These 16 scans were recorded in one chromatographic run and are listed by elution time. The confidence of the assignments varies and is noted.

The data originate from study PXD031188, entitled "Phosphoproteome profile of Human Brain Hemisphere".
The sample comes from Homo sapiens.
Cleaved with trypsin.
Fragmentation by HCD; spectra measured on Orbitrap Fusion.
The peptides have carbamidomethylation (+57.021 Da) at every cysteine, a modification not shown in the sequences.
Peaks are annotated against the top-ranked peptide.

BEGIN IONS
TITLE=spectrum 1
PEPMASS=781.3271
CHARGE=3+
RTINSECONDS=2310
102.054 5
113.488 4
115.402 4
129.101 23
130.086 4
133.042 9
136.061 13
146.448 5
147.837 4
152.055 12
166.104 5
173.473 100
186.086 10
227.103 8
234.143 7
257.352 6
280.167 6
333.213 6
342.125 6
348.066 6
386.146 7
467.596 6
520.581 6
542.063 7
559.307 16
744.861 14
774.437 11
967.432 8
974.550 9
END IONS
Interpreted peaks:
mz,ion
234.14,y2 +SK
333.21,y3 +V
559.31,y5 +PE
774.44,y7 +SK
974.55,y9 +TV
744.86,y13(2+)
186.09,b2 +AN
129.10,y1-H2O
130.09,y1-NH3
386.15,internal-PCQ
102.05,imm(E)
133.04,imm(C(cam))
Match: ANCS(+79.97)PEDPCQETVSKPEVSK
P(correct): 0.90
Also possible: nothing close
Bond coverage: 7 of 19; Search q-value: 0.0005; Protein: Proline-rich transmembrane protein 2 (PRRT2, Q7Z6L0)

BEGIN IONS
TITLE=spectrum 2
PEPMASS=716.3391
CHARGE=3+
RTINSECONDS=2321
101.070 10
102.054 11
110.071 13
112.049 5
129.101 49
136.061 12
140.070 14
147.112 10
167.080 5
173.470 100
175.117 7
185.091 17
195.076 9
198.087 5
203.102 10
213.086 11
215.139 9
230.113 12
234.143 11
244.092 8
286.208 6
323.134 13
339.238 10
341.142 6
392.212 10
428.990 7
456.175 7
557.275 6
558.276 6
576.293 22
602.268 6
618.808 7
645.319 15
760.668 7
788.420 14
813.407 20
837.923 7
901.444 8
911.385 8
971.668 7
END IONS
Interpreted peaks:
mz,ion
147.11,y1 +K
234.14,y2 +S
392.21,y4 +SA
576.29,y6 +PS
911.39,y9 +PAS(+79.97)
618.81,b11(2+)
129.10,y1-H2O
558.28,y6-H2O
645.32,y7-H3PO4
813.41,y9-H3PO4
788.42,y16-H3PO4(2+)
213.09,b2-H2O
341.14,b3-H2O
456.18,b4-H2O
102.05,a1
203.10,a2
339.24,internal-PLK
101.07,imm(Q)
110.07,imm(H)
Match: ETQDPLKLHSSPAS(+79.97)PSSASK
P(correct): 0.90
Also possible: nothing close
Bond coverage: 5 of 19; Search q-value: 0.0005; Protein: Protein bassoon (BSN, Q9UPA5)

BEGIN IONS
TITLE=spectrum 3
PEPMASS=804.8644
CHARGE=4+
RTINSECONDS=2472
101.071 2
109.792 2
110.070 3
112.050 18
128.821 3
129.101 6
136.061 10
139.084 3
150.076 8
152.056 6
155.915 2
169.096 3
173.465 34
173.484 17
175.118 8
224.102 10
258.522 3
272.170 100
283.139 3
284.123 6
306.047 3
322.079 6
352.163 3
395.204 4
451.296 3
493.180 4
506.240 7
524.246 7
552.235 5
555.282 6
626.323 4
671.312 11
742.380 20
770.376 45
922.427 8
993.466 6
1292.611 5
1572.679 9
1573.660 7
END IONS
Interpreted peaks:
mz,ion
175.12,y1 +R
272.17,y2 +P
555.28,y5 +PAD
626.32,y6 +A
1292.61,y13
506.24,y15(3+) +SH
922.43,y18(2+) +PET
671.31,b7
770.38,b8 +V
993.47,b11-H3PO4
742.38,a8
169.10,internal-PA
283.14,internal-PGQ
284.12,internal-PAD
322.08,internal-PGS(+79.97)
552.24,internal-PETSH
101.07,imm(Q)
110.07,imm(H)
Match: STDRGPGVPGS(+79.97)PGQPETSHPSQGPAEAPADPR
P(correct): 0.85
Also possible: something unlisted [0.15]
Bond coverage: 9 of 31; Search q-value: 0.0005; Protein: Kinase non-catalytic C-lobe domain-containing protein 1 (KNDC1, Q76NI1)

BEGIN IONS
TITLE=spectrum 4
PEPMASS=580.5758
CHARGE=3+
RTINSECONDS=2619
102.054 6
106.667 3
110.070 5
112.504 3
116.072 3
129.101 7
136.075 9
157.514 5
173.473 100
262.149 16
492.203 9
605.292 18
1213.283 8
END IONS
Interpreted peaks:
mz,ion
262.15,y2 +SR
492.20,y4 +DD
605.29,y5 +L
102.05,imm(E)
110.07,imm(H)
Match: TLHS(+79.97)DDEGTVLDDSR
P(correct): 0.30
Also possible: TLHSDDEGT(+79.97)VLDDSR [0.15]; T(+79.97)LHSDDEGTVLDDSR [0.10]; something unlisted [0.45]
The site of the modification is ambiguous.

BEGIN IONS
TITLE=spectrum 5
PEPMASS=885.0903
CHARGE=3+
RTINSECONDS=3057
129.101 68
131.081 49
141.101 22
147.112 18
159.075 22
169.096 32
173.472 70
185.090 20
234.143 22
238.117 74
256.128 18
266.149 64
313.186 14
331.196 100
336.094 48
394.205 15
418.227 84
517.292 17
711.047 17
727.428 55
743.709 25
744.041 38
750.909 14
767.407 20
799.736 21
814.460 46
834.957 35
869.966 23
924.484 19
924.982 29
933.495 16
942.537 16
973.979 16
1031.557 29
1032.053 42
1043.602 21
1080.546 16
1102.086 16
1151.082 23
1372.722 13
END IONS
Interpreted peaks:
mz,ion
147.11,y1 +K
234.14,y2 +S
331.20,y3 +P
418.23,y4 +S
517.29,y5 +V
727.43,y7 +PL
814.46,y8 +S
1043.60,y10 +TK
1372.72,y13 +EAE
750.91,y14(2+) +K
834.96,y16(2+) +PA
1080.55,y20(2+)
159.08,b2 +SA
256.13,b3 +P
129.10,y1-H2O
313.19,y3-H2O
933.50,y18-H3PO4(2+)
973.98,y18-NH3(2+)
1031.56,y20-H3PO4(2+)
238.12,b3-H2O
131.08,a2
141.10,internal-AP-CO
169.10,internal-AP
185.09,internal-SP
336.09,internal-PAS(+79.97)
1032.05,y20-H3PO4(2+) isotope
Match: SAPAS(+79.97)PVQS(+79.97)PAKEAETKSPLVSPSK
P(correct): 0.98
Also possible: nothing close
Bond coverage: 14 of 24; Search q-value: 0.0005; Protein: Beta-adducin (ADD2, P35612)

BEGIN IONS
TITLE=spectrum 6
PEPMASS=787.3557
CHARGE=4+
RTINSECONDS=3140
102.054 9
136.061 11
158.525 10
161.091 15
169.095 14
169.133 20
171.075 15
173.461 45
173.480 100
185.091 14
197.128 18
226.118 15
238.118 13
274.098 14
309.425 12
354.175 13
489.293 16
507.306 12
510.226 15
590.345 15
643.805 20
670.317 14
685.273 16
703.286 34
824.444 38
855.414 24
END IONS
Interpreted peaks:
mz,ion
489.29,y3 +WRK
590.35,y4 +T
824.44,y6 +PH
643.81,y10(2+)
703.29,b7
171.08,b2-H2O
685.27,b7-H2O
161.09,a2
354.18,internal-PQQ
102.05,imm(E)
Match: TSADAQEPASPVVS(+79.97)PQQSPPTS(+79.97)PHTWRK
P(correct): 0.15
Also possible: TSADAQEPAS(+79.97)PVVSPQQSPPTS(+79.97)PHTWRK [0.15]; TSADAQEPASPVVSPQQS(+79.97)PPTS(+79.97)PHTWRK [0.10]; something unlisted [0.60]
The site of the modification is ambiguous.

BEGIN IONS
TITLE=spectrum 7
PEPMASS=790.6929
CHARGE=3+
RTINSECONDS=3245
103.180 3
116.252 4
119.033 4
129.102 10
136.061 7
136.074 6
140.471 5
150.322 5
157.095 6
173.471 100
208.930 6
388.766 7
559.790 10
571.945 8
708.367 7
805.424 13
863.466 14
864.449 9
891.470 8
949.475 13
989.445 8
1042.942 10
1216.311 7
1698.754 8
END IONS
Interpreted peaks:
mz,ion
708.37,y8
805.42,y9 +P
949.48,y11 +SG
989.45,b9
891.47,b9-H3PO4
Match: SRSPS(+79.97)PSPLPS(+79.97)PASGPGPGAPGPR
P(correct): 0.20
Also possible: SRSPSPS(+79.97)PLPS(+79.97)PASGPGPGAPGPR [0.20]; SRS(+79.97)PSPSPLPS(+79.97)PASGPGPGAPGPR [0.15]; something unlisted [0.45]
The site of the modification is ambiguous.

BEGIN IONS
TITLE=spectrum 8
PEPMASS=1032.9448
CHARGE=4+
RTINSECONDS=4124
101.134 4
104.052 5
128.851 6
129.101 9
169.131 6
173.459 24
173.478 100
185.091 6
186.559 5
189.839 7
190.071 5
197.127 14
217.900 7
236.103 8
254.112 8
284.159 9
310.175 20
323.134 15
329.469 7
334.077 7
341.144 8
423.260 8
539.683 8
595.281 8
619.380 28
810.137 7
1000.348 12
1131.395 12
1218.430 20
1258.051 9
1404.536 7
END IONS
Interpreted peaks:
mz,ion
310.18,y2 +YK
423.26,y3 +I
619.38,y5 +PV
1000.35,b9
1131.40,b10 +M
1218.43,b11 +S
129.10,y1-H2O
284.16,internal-PVS
104.05,imm(M)
Match: ICDGHGCEAMSPSSSAAPVSSGLQS(+79.97)PTGDDVDEQPVIYK
P(correct): 0.25
Also possible: ICDGHGCEAMSPSSS(+79.97)AAPVSSGLQSPTGDDVDEQPVIYK [0.05]; ICDGHGCEAMSPSS(+79.97)SAAPVSSGLQSPTGDDVDEQPVIYK [0.05]; ICDGHGCEAMSPSSSAAPVS(+79.97)SGLQSPTGDDVDEQPVIYK [0.05]; something unlisted [0.60]
The site of the modification is ambiguous.

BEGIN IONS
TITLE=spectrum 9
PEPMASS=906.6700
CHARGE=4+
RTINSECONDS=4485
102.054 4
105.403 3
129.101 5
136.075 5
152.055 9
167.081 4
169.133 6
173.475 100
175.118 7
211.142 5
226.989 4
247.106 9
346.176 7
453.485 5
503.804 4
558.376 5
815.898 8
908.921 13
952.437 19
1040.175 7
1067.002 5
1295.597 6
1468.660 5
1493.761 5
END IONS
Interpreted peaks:
mz,ion
175.12,y1 +R
558.38,y4 +KVR
815.90,y14(2+)
908.92,y16(2+) +GE
952.44,y17(2+) +S
1295.60,y23(2+)
247.11,b2-H2O
346.18,b3-H2O
102.05,imm(E)
136.08,imm(Y)
Match: YTVPLPS(+79.97)PVQDSENLSGESGTFYEGTDDKVRR
P(correct): 0.40
Also possible: YT(+79.97)VPLPSPVQDSENLSGESGTFYEGTDDKVRR [0.15]; YTVPLPSPVQDS(+79.97)ENLSGESGTFYEGTDDKVRR [0.05]; something unlisted [0.40]
The site of the modification is ambiguous.

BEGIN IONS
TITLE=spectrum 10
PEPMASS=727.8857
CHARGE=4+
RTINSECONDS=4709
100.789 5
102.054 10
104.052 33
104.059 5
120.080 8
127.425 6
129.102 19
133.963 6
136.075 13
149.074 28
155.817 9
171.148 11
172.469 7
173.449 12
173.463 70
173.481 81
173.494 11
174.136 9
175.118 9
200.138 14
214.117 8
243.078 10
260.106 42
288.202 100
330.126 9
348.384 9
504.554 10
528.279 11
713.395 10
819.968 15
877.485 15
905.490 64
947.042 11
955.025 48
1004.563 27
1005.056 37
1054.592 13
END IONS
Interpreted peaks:
mz,ion
175.12,y1 +R
288.20,y2 +L
528.28,y10(2+)
713.40,y13(2+) +EIK
905.49,y17(2+)
955.03,y18(2+) +V
1004.56,y19(2+) +V
260.11,b2 +MQ
243.08,b2-NH3
214.12,internal-VN
330.13,internal-AEE
102.05,imm(E)
104.05,imm(M)
1005.06,y19(2+) isotope
Match: MQVNAEEVVVGDLVEIKGGDRVPADLR
P(correct): 0.90
Also possible: nothing close
Bond coverage: 8 of 26; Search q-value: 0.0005; Protein: Sodium/potassium-transporting ATPase subunit alpha-3 (ATP1A3, P13637)

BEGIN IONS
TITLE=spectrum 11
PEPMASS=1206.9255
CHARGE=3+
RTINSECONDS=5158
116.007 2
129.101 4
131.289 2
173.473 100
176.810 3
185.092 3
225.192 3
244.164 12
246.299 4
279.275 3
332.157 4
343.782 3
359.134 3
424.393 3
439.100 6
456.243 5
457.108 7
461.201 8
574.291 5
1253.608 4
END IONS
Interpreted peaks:
mz,ion
244.16,y2 +PK
456.24,y4 +PD
185.09,b2 +SP
332.16,b3 +F
461.20,b4 +E
574.29,b5 +I
129.10,y1-H2O
Match: SPFEIISPPASPPEMVGQRVPSAPGQES(+79.97)PIPDPK
P(correct): 0.35
Also possible: SPFEIISPPAS(+79.97)PPEMVGQRVPSAPGQESPIPDPK [0.10]; SPFEIIS(+79.97)PPASPPEMVGQRVPSAPGQESPIPDPK [0.10]; something unlisted [0.45]
The site of the modification is ambiguous.

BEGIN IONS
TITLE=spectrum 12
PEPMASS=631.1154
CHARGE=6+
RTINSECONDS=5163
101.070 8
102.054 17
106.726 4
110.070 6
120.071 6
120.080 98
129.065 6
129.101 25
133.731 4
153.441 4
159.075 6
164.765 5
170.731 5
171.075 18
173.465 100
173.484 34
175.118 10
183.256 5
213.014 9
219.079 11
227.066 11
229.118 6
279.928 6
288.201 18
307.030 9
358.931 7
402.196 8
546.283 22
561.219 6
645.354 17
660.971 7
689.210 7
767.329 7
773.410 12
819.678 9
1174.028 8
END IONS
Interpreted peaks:
mz,ion
175.12,y1 +R
288.20,y2 +I
546.28,y4 +EE
645.35,y5 +V
773.41,y6 +Q
159.08,b2 +SA
402.20,b4 +KD
819.68,b21(3+)
101.07,imm(Q)
102.05,imm(E)
110.07,imm(H)
120.08,imm(F)
Match: SAKDSDDEEEVVHVDRDHFMDEFFEQVEEIR
P(correct): 0.90
Also possible: nothing close
Bond coverage: 8 of 30; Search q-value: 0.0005; Protein: Syntaxin-1B (STX1B, P61266)

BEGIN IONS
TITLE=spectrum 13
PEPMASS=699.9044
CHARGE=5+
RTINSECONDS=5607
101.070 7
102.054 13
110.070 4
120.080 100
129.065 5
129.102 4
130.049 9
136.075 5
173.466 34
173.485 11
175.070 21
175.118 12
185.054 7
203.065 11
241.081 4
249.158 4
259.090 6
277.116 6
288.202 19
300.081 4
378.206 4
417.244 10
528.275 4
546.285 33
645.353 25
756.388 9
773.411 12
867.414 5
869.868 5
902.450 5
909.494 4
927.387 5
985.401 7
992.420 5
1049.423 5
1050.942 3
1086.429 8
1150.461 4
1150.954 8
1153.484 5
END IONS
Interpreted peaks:
mz,ion
175.12,y1 +R
288.20,y2 +I
417.24,y3 +E
546.29,y4 +E
645.35,y5 +V
773.41,y6 +Q
902.45,y7 +E
203.07,b2 +DS
528.28,y4-H2O
756.39,y6-NH3
378.21,y6-H2O(2+)
185.05,b2-H2O
300.08,b3-H2O
175.07,a2
241.08,internal-EE-H2O
259.09,internal-EE
277.12,internal-EF
101.07,imm(Q)
102.05,imm(E)
110.07,imm(H)
120.08,imm(F)
Match: DSDDEEEVVHVDRDHFMDEFFEQVEEIR
P(correct): 0.90
Also possible: nothing close
Bond coverage: 8 of 27; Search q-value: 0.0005; Protein: Syntaxin-1B (STX1B, P61266)

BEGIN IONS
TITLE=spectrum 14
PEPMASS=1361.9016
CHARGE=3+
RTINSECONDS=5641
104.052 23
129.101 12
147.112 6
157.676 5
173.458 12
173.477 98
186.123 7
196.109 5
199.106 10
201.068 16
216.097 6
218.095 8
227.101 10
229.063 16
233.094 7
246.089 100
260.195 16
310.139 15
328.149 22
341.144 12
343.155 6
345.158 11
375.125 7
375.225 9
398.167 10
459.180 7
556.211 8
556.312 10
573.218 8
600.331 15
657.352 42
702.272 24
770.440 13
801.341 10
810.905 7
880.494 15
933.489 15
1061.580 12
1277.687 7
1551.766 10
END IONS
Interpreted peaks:
mz,ion
147.11,y1 +K
260.20,y2 +L
375.23,y3 +D
600.33,y5 +PQ
657.35,y6 +G
770.44,y7 +L
933.49,y8 +Y
1061.58,y9 +K
1277.69,y11 +TD
246.09,b2 +MN
345.16,b3 +V
129.10,y1-H2O
229.06,b2-NH3
218.10,a2
199.11,internal-PE-CO
227.10,internal-PE
233.09,internal-TM
310.14,internal-PET-H2O
328.15,internal-PET
341.14,internal-PQD
398.17,internal-GPQD
702.27,internal-PETMNE
104.05,imm(M)
Match: MNVPETMNEVLDMS(+79.97)DDEGEDAMTGDTDKYLGPQDLK
P(correct): 0.40
Also possible: MNVPETMNEVLDMSDDEGEDAMT(+79.97)GDTDKYLGPQDLK [0.30]; MNVPET(+79.97)MNEVLDMSDDEGEDAMTGDTDKYLGPQDLK [0.15]; MNVPETMNEVLDMSDDEGEDAMTGDT(+79.97)DKYLGPQDLK [0.05]
The site of the modification is ambiguous.
Protein: Isoform 5 of Ankyrin-3 (ANK3, Q12955-7)

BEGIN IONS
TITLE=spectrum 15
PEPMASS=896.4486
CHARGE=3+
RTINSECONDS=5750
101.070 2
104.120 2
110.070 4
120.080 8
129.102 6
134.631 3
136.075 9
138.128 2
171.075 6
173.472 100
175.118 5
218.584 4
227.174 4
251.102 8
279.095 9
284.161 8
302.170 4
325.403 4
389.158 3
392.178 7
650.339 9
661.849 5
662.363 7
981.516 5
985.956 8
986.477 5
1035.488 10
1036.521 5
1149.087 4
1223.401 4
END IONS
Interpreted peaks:
mz,ion
175.12,y1 +R
661.85,y11(2+)
985.96,y17(2+)
1035.49,y18(2+) +V
279.10,b2 +DY
392.18,b3 +L
251.10,a2
284.16,internal-TVT-H2O
302.17,internal-TVT
136.08,imm(Y)
Match: DYLLLVMEGTDDGRLLEYDTVTR
P(correct): 0.90
Also possible: nothing close
Bond coverage: 6 of 22; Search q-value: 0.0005; Protein: Adipocyte plasma membrane-associated protein (APMAP, Q9HDC9)

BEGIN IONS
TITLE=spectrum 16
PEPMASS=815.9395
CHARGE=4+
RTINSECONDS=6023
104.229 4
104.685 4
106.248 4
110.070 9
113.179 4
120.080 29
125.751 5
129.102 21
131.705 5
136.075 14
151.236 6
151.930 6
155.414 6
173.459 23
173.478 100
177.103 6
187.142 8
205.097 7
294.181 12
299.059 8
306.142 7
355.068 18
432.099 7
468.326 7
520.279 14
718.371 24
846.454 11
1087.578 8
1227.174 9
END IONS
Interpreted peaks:
mz,ion
294.18,y2 +FK
520.28,y4 +PE
718.37,y6 +PT
205.10,b2 +FG
306.14,b3 +T
1087.58,b19(2+)
129.10,y1-H2O
177.10,a2
110.07,imm(H)
120.08,imm(F)
136.08,imm(Y)
Match: FGTECTLGYLDLLEHVLVILQKPTPEFK
P(correct): 0.60
Also possible: something unlisted [0.40]